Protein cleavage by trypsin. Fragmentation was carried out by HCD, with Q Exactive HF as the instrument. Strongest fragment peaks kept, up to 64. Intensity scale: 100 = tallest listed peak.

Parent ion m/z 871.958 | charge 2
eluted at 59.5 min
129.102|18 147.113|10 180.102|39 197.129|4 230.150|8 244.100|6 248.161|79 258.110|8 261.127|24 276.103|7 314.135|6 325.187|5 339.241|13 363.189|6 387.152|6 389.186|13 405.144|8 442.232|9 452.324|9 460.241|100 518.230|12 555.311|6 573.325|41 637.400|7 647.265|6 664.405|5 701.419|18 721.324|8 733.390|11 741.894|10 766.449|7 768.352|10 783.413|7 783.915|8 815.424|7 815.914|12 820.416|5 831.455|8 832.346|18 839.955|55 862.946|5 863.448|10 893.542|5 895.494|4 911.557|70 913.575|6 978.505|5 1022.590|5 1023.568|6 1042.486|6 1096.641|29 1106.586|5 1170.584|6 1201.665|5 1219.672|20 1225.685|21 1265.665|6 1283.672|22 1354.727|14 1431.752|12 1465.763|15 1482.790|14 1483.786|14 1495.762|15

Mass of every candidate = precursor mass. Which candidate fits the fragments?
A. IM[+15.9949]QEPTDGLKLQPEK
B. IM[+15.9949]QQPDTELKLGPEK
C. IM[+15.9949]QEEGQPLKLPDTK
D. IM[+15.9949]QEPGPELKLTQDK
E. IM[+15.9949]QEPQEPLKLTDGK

C, IM[+15.9949]QEEGQPLKLPDTK.

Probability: 0.99
Assigned peaks: 147.11 y1; 248.16 y2; 363.19 y3; 460.24 y4; 573.33 y5; 701.42 y6; 911.56 y8; 1096.64 y10; 1225.69 y11; 1354.73 y12; 1482.79 y13; 741.89 y13^2; 815.42 y14^2; 261.13 b2; 389.19 b3; 518.23 b4; 647.27 b5; 832.35 b7; 1042.49 b9; 1170.58 b10; 1283.67 b11; 1495.76 b13; 129.10 y1-H2O; 230.15 y2-H2O; 442.23 y4-H2O; 555.31 y5-H2O; 893.54 y8-H2O; 1022.59 y9-NH3; 1465.76 y13-NH3; 733.39 y13-NH3^2; 783.41 y14-CH4SO^2; 197.13 b2-CH4SO; 325.19 b3-CH4SO; 768.35 b7-CH4SO; 1106.59 b10-CH4SO; 1219.67 b11-CH4SO; 1265.67 b11-H2O; 1431.75 b13-CH4SO; 839.96 precursor-CH4SO^2; 862.95 precursor-H2O^2; 863.45 precursor-NH3^2; 258.11 internal QE; 276.10 internal M[+15.9949]Q; 314.14 internal PDT; 339.24 internal PLK; 387.15 internal QEE; 405.14 internal M[+15.9949]QE; 452.32 internal PLKL; 664.41 internal PLKLPD; 783.92 y14-CH4SO^2 isotope; 1483.79 y13 isotope